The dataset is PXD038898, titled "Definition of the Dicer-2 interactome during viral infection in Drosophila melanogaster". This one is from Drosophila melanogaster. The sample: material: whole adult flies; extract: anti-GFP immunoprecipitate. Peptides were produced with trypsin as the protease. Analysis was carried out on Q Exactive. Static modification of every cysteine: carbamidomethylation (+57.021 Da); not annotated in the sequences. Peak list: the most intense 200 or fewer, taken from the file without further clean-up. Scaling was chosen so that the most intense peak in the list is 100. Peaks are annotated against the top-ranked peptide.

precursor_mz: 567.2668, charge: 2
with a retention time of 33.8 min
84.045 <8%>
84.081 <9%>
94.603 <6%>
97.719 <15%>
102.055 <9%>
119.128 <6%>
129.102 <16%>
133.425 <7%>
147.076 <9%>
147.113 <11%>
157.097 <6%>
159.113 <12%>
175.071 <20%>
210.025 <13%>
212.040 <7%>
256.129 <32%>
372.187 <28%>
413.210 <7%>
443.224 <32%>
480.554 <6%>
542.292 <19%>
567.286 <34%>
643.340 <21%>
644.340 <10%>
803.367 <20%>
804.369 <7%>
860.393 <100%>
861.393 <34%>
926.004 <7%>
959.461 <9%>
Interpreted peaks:
y1	147.113
y4	372.187
y5	443.224
y6	542.292
y7	643.340
y8	803.367
y9	860.393
y10	959.461
b2	175.071
y1-H2O	129.102
b3-H2O	256.129
a2	147.076
int. VG	157.097
K-NH3 immonium	84.081
y7 isotope	644.340
y8 isotope	804.369
y9 isotope	861.393
Shortlist:
- SSVGCTVAAN[Ammonia-loss]GK, 0.70